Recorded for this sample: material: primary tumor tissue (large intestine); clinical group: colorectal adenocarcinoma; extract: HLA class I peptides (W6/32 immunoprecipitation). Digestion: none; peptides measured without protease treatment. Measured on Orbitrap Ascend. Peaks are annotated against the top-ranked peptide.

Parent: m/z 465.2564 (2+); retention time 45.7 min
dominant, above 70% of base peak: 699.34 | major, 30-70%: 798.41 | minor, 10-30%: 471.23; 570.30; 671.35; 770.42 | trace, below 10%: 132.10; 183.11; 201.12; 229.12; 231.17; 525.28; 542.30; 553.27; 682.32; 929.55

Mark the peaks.
  132.10 y1 +L
  231.17 y2 +V
  471.23 b4
  570.30 b5 +V
  699.34 b6 +E
  798.41 b7 +V
  553.27 b5-NH3
  682.32 b6-NH3
  542.30 a5
  671.35 a6
  770.42 a7
  201.12 int. VE-CO
  229.12 int. VE

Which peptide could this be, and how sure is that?
REGQVEVL
Assignment confidence: almost certain, 98%